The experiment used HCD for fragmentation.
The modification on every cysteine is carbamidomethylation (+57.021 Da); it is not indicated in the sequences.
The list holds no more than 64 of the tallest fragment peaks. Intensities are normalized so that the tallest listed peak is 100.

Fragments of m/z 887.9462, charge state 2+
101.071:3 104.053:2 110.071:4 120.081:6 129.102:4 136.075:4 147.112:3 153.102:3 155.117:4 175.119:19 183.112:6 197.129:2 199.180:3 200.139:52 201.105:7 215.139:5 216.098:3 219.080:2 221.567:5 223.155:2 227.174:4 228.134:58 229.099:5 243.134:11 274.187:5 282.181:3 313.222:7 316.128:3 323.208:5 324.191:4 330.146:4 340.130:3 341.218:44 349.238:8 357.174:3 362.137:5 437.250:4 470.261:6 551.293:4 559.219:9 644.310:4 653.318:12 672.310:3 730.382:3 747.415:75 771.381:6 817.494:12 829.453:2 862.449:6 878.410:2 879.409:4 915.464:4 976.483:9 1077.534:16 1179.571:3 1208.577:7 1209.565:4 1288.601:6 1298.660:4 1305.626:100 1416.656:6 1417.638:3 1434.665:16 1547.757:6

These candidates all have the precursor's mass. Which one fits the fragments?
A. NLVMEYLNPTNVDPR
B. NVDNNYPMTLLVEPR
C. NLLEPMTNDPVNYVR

Candidate C.

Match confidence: 0.99
Ion assignments: 175.119 -> y1; 274.187 -> y2; 437.250 -> y3; 551.293 -> y4; 747.415 -> y6; 862.449 -> y7; 976.483 -> y8; 1077.534 -> y9; 1208.577 -> y10; 1305.626 -> y11; 653.318 -> y11^2+; 1434.665 -> y12; 1547.757 -> y13; 228.134 -> b2; 341.218 -> b3; 470.261 -> b4; 730.382 -> y6-NH3; 1288.601 -> y11-NH3; 644.310 -> y11-H2O^2+; 1416.656 -> y12-H2O; 1417.638 -> y12-NH3; 323.208 -> b3-H2O; 324.191 -> b3-NH3; 200.139 -> a2; 313.222 -> a3; 197.129 -> internal-PV; 199.180 -> internal-LL-CO; 201.105 -> internal-PM-CO; 215.139 -> internal-LE-CO; 216.098 -> internal-TN; 227.174 -> internal-LL; 229.099 -> internal-PM; 243.134 -> internal-LE; 330.146 -> internal-PMT; 559.219 -> internal-PMTND; 104.053 -> M immonium; 136.075 -> Y immonium